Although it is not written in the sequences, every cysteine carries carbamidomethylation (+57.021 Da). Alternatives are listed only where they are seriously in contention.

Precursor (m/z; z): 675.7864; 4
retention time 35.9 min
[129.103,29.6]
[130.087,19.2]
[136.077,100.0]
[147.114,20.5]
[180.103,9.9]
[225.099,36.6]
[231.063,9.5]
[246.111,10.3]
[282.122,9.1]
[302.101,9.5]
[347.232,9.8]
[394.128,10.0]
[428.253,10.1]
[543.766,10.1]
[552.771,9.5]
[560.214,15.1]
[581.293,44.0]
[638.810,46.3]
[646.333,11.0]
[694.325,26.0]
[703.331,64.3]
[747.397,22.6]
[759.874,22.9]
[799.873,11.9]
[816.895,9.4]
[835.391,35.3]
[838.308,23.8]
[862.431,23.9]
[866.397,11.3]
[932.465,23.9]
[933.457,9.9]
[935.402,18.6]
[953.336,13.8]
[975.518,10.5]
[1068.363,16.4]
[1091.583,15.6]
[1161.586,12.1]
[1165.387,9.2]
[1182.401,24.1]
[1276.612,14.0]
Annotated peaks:
m/z 136.08: Imm-Y
m/z 703.33: y12++
m/z 638.81: y11++
m/z 581.29: y10++
m/z 225.10: b2+
m/z 129.10: y1-H2O+
m/z 694.33: y12-H2O++
m/z 1182.40: b10+
m/z 862.43: y7+
m/z 838.31: b7+
m/z 759.87: y13++
m/z 147.11: y1+
m/z 130.09: y1-NH3+
m/z 1068.36: b9+
m/z 560.21: b5+
m/z 1276.61: y11+
m/z 953.34: b8+
m/z 1161.59: y10+
m/z 975.52: y8+
m/z 394.13: int YDD
m/z 347.23: y3+
m/z 231.06: int DD
m/z 302.10: int EDG
m/z 816.90: y14++
m/z 1165.39: b10-NH3+
m/z 282.12: b3+
Top candidate: SHGYDDYDDNLEDGEIDERDSLK
Assignment confidence: confident, 99%
Molecular formula: C111H162N30O49; Mass error: +2.1 ppm; Explained intensity: 75%; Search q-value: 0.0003; Observed mass: 2699.116 Da; Residues the ladder does not order: S1-H2, Y4-D5, D6-Y7, G14-E15, D17-D20, S21-L22

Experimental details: Proteins were digested with trypsin. MS/MS on Orbitrap Exploris 480, fragmentation by HCD.